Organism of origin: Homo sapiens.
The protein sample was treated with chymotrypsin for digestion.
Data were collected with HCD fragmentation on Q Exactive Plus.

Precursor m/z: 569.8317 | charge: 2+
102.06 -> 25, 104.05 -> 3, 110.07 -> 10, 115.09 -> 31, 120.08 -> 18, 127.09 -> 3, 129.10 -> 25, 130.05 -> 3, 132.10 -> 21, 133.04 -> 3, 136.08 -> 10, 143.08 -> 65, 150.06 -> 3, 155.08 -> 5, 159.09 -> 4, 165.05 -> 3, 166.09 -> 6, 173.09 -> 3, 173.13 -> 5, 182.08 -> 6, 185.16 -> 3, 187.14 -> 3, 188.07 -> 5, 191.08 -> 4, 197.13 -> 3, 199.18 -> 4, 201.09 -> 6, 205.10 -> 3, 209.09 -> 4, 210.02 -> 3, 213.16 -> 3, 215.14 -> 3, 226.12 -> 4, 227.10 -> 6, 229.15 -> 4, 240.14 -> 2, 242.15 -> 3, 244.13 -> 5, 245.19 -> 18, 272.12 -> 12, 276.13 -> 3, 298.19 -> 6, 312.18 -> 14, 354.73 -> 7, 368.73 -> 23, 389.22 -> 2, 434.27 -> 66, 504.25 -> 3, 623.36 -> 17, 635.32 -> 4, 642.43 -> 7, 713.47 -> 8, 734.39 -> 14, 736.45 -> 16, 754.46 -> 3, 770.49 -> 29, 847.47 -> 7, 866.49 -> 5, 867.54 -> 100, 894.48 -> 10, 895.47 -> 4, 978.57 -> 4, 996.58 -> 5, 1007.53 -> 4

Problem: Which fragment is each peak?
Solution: 132.10: y1 +L, 245.19: y2 +L, 642.43: y6, 713.47: y7 +A, 770.49: y8 +G, 867.54: y9 +P, 434.27: y9^2, 996.58: y10 +E, 143.08: b2 +AA, 272.12: b3 +E, 894.48: b10, 978.57: y10-18, 115.09: a2, 244.13: a3, 866.49: a10, 127.09: internal PG-28, 155.08: internal PG, 173.09: internal AE-28, 185.16: internal VL-28, 201.09: internal AE, 209.09: internal EP-18, 213.16: internal VL, 226.12: internal PGA, 227.10: internal EP, 102.06: imm(E)

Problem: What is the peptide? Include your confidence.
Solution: AAEPGAARAVLL (99%)

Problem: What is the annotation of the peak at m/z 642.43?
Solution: m/z 642.43 is due to y6, that is, the last 6 residues (ARAVLL), charge 1+.